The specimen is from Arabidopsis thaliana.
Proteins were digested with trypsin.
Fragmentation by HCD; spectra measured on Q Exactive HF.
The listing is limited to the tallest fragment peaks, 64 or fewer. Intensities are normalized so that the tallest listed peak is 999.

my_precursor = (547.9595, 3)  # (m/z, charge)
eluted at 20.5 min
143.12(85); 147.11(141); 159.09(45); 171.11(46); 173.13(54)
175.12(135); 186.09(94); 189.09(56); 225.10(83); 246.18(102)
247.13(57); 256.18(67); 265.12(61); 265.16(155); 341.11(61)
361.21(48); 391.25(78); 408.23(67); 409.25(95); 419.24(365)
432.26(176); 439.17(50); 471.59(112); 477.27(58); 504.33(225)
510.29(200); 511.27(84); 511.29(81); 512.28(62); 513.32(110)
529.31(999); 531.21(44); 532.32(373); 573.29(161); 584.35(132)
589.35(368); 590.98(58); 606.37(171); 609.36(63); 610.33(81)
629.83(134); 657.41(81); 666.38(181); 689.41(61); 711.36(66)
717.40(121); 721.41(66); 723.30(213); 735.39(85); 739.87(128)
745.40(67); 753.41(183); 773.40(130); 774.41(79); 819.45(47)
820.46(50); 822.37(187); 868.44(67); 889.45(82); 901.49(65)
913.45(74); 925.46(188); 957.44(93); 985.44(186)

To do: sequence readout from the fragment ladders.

From precursor m/z 547.9595 and charge 3+, the neutral mass comes to 1640.857 Da.

y series, C-terminal end first, starting from the mass of water plus a proton (19.018):
y1 147.11: +128.09 = K
y2 246.18: +99.07 = V
y3 409.25: +163.07 = Y
y4 510.29: +101.04 = T
y5 609.36: +99.07 = V
y6 666.38: +57.02 = G
y7 753.41: +87.03 = S
y8 868.44: +115.03 = D
y9 925.46: +57.02 = G
Mass difference, last y ion to MH+: 716.40 = a stretch of undetermined residues

In the b series, reading runs from the N-terminus and begins at a proton (1.007):
b2 256.18: +255.17 = a gap, perhaps R + V
b3 419.24: +163.06 = Y
b4 532.32: +113.08 = L/I
b5 589.35: +57.03 = G
b6 717.40: +128.05 = Q
b8 889.45: +172.05 = a gap, perhaps D + G

So far the sequence reads [gap 255.17]YLGQGDSGVTYVK, with masses in place of the unread parts. L is written for L/I.

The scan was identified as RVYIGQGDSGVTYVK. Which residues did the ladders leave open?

- RV: calculated 255.170, observed 255.17
Whole peptide: calculated 1640.852 Da, measured 1640.857.

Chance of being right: 0.99
Identified fragments: 147.11 = y1; 246.18 = y2; 256.18 = b2; 391.25 = a3; 409.25 = y3; 419.24 = b3; 504.33 = a4; 510.29 = y4; 532.32 = b4; 589.35 = b5; 609.36 = y5; 666.38 = y6; 689.41 = a6; 717.40 = b6; 739.87 = b14-NH3²⁺; 753.41 = y7; 868.44 = y8; 889.45 = b8; 925.46 = y9